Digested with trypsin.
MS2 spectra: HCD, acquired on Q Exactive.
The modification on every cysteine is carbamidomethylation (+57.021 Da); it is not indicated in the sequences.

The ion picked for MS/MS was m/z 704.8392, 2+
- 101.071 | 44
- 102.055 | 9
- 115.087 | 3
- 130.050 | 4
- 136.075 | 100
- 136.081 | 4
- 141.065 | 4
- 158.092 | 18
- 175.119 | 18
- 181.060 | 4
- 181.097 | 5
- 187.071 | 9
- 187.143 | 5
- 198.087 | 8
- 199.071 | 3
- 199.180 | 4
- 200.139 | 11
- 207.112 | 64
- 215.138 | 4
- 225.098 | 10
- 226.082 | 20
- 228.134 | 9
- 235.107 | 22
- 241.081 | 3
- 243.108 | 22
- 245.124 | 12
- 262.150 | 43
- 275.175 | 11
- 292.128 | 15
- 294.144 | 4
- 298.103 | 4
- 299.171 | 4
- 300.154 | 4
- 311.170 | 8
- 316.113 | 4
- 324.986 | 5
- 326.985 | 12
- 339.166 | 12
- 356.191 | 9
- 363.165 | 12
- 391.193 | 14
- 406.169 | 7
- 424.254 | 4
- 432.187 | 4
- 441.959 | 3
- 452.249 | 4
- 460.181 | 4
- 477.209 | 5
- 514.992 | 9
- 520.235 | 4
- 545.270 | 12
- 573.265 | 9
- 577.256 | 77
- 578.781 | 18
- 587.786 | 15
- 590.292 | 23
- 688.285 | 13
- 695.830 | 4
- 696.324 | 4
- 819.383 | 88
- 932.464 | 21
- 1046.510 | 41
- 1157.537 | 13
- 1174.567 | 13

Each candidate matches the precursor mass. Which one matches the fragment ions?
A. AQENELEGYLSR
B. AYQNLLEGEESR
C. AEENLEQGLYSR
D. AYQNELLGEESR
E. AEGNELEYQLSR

B
Matches among the b and y ions: 2 for A, 14 for B, 2 for C, 12 for D and 2 for E.

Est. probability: 99%
Labelled peaks:
y(1) +R 175.119
y(2) +S 262.150
y(3) +E 391.193
y(4) +E 520.235
y(5) +G 577.256
y(7) +LE 819.383
y(8) +L 932.464
y(9) +N 1046.510
y(10) +Q 1174.567
y(10)^2+ 587.786
b(2) +AY 235.107
b(3) +Q 363.165
b(4) +N 477.209
b(5) +L 590.292
y(1)-17 158.092
y(2)-17 245.124
y(6)-18 688.285
y(10)-17 1157.537
y(10)-18^2+ 578.781
b(4)-17 460.181
b(5)-17 573.265
a(2) 207.112
precursor-18^2+ 695.830
precursor-17^2+ 696.324
internal EG 187.071
internal NL-28 200.139
internal NL 228.134
internal QN 243.108
internal YQ 292.128
internal EGE-18 298.103
internal LEG 300.154
internal EGE 316.113
internal QNL 356.191
internal YQN 406.169
Imm-Q 101.071
Imm-E 102.055
Imm-Y 136.075